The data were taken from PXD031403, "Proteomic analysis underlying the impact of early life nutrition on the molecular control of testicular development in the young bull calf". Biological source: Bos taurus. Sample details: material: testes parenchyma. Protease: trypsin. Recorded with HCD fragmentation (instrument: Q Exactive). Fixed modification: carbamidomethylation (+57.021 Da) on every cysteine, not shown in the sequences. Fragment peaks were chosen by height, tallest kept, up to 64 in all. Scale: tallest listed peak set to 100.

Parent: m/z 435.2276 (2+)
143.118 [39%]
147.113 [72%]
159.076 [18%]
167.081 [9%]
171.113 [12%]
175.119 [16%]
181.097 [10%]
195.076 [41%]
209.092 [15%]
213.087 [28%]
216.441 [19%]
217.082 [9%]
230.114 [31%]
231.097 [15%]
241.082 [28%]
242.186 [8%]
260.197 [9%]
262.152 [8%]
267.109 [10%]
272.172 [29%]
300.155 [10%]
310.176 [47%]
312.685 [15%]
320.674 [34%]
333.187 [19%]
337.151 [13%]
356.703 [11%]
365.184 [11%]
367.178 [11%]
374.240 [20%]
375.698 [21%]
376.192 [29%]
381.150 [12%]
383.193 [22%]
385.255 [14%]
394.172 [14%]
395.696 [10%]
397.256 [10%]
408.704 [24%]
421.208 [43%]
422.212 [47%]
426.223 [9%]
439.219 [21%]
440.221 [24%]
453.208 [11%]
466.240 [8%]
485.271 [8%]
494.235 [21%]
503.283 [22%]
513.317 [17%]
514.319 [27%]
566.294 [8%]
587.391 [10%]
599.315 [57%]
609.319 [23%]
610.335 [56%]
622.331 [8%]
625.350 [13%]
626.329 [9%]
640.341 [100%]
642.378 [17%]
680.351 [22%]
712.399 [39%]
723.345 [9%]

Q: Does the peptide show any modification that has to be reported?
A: Modifications to report: none.

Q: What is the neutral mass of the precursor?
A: It comes to 868.441 Da, via (m/z − 1.00728) × 2.

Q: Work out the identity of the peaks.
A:
  147.11 y1
  260.20 y2
  374.24 y3
  503.28 y4
  640.34 y5
  320.67 y5^2
  230.11 b2
  723.35 b6
  242.19 y2-H2O
  485.27 y4-H2O
  622.33 y5-H2O
  375.70 y6-H2O^2
  376.19 y6-NH3^2
  213.09 b2-NH3
  426.22 p-H2O^2
  381.15 HEN internal
  494.24 HENI internal

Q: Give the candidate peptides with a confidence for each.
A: TQHENIK (prob. 98%)

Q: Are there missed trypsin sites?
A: Count: 0.

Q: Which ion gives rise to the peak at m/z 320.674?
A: What appears at m/z 320.674 is y5^2, namely the last 5 residues (HENIK), charge 2+.

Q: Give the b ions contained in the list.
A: b2 and b6.

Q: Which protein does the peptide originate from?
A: Spectrin beta chain (SPTBN1, A0A3Q1MXU7), residues 1102 to 1108.